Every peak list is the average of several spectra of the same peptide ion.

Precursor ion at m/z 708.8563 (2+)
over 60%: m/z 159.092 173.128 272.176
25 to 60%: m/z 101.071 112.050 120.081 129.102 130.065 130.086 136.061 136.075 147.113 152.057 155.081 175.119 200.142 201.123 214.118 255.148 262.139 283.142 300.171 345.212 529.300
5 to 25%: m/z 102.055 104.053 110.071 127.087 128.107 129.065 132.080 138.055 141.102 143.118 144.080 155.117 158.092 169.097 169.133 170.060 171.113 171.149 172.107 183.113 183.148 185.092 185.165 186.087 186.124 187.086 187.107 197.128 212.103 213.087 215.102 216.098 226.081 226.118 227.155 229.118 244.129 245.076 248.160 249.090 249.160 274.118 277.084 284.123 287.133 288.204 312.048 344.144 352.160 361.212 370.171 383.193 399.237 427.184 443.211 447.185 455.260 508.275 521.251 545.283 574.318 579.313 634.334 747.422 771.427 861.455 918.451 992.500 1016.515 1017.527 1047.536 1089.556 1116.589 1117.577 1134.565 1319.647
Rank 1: PGQSWNLINMTR
Posterior probability: 0.99
Chemical formula: C61H97N19O18S | Matched intensity: 23% | Organism: Escherichia coli
Assignments: [(101.071, "Imm-Q"), (104.053, "Imm-M"), (127.087, "a2"), (155.081, "b2"), (158.092, "y1-NH3"), (159.092, "Imm-W"), (175.119, "y1"), (255.148, "a3"), (283.142, "b3"), (352.160, "b4-H2O"), (370.171, "b4"), (455.260, "internal NLIN"), (521.251, "y4"), (634.334, "y5"), (747.422, "y6"), (861.455, "y7"), (992.500, "b9-H2O"), (1047.536, "y8"), (1134.565, "y9"), (1319.647, "y11")]

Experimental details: The sample material stems from Escherichia coli. Fragmentation technique: HCD.